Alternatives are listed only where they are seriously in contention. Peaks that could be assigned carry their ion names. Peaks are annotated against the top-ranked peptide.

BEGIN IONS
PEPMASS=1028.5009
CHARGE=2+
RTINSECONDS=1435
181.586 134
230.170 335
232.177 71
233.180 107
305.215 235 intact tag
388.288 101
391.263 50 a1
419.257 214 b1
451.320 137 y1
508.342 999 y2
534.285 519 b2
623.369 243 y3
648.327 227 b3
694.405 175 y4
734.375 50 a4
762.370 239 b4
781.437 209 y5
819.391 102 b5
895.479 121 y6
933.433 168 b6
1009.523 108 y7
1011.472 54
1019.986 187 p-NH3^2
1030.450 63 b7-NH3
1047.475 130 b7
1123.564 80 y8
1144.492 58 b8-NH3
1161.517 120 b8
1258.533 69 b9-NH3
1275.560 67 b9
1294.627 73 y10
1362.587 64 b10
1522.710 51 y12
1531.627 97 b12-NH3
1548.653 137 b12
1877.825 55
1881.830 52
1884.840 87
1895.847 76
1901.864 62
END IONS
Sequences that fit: {"(tmtpro)-NDNNGNNNNSADGK(tmtpro)": 0.99}
Molecular formula: C68[13C]14H132N24[15N]4O33; Mass error: +0.5 ppm; Source protein: Uncharacterized protein (PF3D7_1332200, A0A5K1K8U2); Location: 747-760; Observed mass: 2054.987 Da

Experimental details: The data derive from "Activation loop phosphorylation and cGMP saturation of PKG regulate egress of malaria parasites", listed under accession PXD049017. Origin (species): Plasmodium falciparum 3D7. The study examines how stimulation loop phosphorylation (T695) and cGMP binding regulate the Plasmodium falciparum cGMP-dependent protein kinase PKG during egress. Schizonts from a PKG-GFP control line and rapamycin-treated T695A and T695E mutant lines were synchronised with compound 2, released for 15 minutes, and profiled by TMTpro 18-plex phosphoproteomics. All conditions are mixed in each run. Sample conditions: strain: 3D7; material: schizonts; treatment: compound 2 for 2 h then washout for 15 min; extract: phosphopeptides (SMOAC TiO2 and Fe-NTA), high pH reversed-phase fraction; tmt mix: PKG-GFP control, pkg T695A and pkg T695E lines (rapamycin treated), 3 biological x 2 technical replicates; fraction: 4. Protein digestion was performed with trypsin. Peptides were fragmented with HCD and the spectra were recorded on Orbitrap Eclipse.